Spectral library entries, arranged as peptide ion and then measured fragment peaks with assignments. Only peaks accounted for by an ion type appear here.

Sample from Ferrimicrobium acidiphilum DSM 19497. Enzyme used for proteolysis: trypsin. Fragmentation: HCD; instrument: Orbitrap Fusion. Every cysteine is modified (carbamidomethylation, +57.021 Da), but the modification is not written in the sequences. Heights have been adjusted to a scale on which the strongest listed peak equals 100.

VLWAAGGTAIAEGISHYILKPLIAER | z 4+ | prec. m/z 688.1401
159.090 (44) <imm W>
185.163 (36) <a2>
213.158 (24) <b2>
230.127 (14) <int(WA-CO)>
258.122 (19) <int(WA)>
287.133 (6) <y2-NH3>
329.160 (8) <int(WAA)>
349.712 (8) <y6++>
358.171 (5) <y3-NH3>
399.238 (13) <b3>
470.275 (13) <b4>
604.011 (5) <y16+++>
635.100 (5) <y24++++>
635.351 (13) <y24++++ isotope>
635.604 (12) <y24++++ 2nd isotope>
665.385 (7) <y18+++>
676.904 (5) <y11++>
698.418 (29) <y6>
720.419 (10) <y12++>
720.924 (11) <y12++ isotope>
737.083 (26) <y21+++>
737.417 (44) <y21+++ isotope>
754.761 (6) <b22+++>
760.762 (43) <y22+++>
761.096 (68) <y22+++ isotope>
776.963 (5) <y13++>
784.439 (29) <y23+++>
784.775 (51) <y23+++ isotope>
805.475 (36) <y14++>
826.511 (8) <y7>
846.467 (32) <y24+++>
846.802 (61) <y24+++ isotope>
869.996 (38) <y15++>
905.515 (100) <y16++>
939.603 (10) <y8>
962.057 (45) <y17++>
997.574 (25) <y18++>
998.076 (39) <y18++ isotope>
1048.100 (11) <y19++>
1052.688 (7) <y9>
1076.610 (7) <y20++>
1077.115 (15) <y20++ isotope>
1105.120 (23) <y21++>
1105.624 (41) <y21++ isotope>
1140.640 (37) <y22++>
1141.141 (58) <y22++ isotope>
1176.157 (10) <y23++>
1176.658 (19) <y23++ isotope>
Confidence: 0.99

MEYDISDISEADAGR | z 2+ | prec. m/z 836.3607
233.095 (15) <a2>
261.090 (34) <b2>
279.097 (6) <int(YD)>
303.178 (11) <y3>
390.130 (3) <int(EYD-H2O)>
392.180 (5) <int(YDI)>
408.139 (4) <int(EYD)>
418.203 (6) <y4>
424.156 (4) <b3>
539.182 (27) <b4>
618.280 (6) <y6>
624.274 (6) <a5>
652.263 (3) <b5>
705.317 (37) <y7>
818.401 (25) <y8>
933.429 (27) <y9>
1002.450 (5) <y10-H2O>
1020.460 (100) <y10>
1133.543 (24) <y11>
1248.572 (30) <y12>
1411.632 (27) <y13>
Confidence: 0.99

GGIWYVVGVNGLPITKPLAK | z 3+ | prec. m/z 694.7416
159.091 (25) <imm W>
183.149 (6) <int(LP-CO)>
211.143 (8) <int(LP)>
228.135 (7) <b3>
322.155 (8) <int(WY-CO)>
350.150 (5) <int(WY)>
386.217 (7) <a4>
414.213 (15) <b4>
428.288 (11) <y4>
434.287 (21) <y8++>
556.382 (6) <y5>
577.283 (9) <b5>
625.895 (6) <y12++>
648.350 (5) <a6>
654.409 (26) <y13++>
676.348 (13) <b6>
703.941 (49) <y14++>
744.957 (5) <y15-NH3++>
753.477 (53) <y15++>
775.422 (5) <b7>
835.008 (66) <y16++>
867.569 (100) <y8>
928.046 (39) <y17++>
1037.677 (9) <y10>
1151.722 (17) <y11>
1307.817 (13) <y13>
Confidence: 0.99

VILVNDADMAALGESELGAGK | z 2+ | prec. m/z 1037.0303
185.165 (42) <a2>
213.160 (66) <b2>
326.244 (71) <b3>
332.193 (28) <y4>
661.355 (32) <y7>
847.417 (90) <y9>
960.501 (54) <y10>
1031.535 (69) <y11>
1102.576 (59) <y12>
1233.612 (36) <y13>
1348.635 (56) <y14>
1419.675 (45) <y15>
1534.709 (50) <y16>
1648.750 (100) <y17>
Confidence: 0.99